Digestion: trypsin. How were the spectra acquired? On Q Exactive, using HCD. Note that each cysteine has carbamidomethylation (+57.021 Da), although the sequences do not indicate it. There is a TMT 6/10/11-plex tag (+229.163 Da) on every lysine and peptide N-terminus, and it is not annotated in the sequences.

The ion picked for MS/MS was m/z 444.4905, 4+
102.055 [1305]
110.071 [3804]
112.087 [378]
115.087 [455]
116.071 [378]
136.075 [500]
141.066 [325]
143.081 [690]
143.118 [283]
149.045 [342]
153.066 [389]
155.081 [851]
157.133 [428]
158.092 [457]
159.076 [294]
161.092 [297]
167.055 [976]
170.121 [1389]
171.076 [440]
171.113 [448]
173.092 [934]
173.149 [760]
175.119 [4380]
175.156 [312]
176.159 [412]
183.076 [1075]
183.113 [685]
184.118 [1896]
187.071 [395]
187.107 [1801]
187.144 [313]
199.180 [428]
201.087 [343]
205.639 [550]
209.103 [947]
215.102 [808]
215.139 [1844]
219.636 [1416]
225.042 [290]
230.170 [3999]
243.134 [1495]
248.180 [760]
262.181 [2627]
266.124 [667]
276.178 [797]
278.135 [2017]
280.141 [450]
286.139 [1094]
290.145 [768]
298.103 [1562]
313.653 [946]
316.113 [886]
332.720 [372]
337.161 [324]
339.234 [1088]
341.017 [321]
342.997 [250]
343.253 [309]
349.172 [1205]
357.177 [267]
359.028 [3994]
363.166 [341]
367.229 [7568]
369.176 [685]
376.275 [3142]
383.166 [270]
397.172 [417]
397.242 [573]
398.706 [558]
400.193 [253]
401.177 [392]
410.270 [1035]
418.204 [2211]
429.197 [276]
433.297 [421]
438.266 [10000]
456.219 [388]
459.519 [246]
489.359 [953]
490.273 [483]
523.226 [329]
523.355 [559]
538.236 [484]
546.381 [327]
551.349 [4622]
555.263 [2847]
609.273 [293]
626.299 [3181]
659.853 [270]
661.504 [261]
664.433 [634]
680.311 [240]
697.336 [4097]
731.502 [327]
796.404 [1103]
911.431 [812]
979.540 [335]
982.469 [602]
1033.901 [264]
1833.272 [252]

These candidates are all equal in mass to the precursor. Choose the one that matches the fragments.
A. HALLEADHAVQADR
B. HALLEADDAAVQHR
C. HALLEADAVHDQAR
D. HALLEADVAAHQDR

The answer is D.

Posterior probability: 99%
Fragment assignments:
y1: 175.12
y2: 290.15
y3: 418.20
y4: 555.26
y4++: 278.14
y5: 626.30
y5++: 313.65
y6: 697.34
y6++: 349.17
y7: 796.40
y7++: 398.71
y8: 911.43
y8++: 456.22
y9: 982.47
b1: 367.23
b1++: 184.12
b2: 438.27
b2++: 219.64
b3: 551.35
b3++: 276.18
b4: 664.43
b4++: 332.72
b5++: 397.24
b7: 979.54
b7++: 490.27
y1-NH3: 158.09
y3-H2O: 400.19
y3-NH3: 401.18
y4-NH3: 538.24
y5-NH3: 609.27
y6-NH3: 680.31
a1: 339.23
a2: 410.27
a3: 523.36
AA-CO internal: 115.09
AA internal: 143.08
VA-CO internal: 143.12
AD-CO internal: 159.08
VA internal: 171.11
EA-CO internal: 173.09
EA-H2O internal: 183.08
AD internal: 187.07
DV-CO internal: 187.11
EA internal: 201.09
AH internal: 209.10
DV internal: 215.10
LE-CO internal: 215.14
LE internal: 243.13
HQ internal: 266.12
AAH internal: 280.14
ADV internal: 286.14
EAD-H2O internal: 298.10
EAD internal: 316.11
AHQ internal: 337.16
ADVA internal: 357.18
LEAD internal: 429.20
imm. E: 102.06
imm. H: 110.07
imm. R-NH3: 112.09
tag ion: 230.17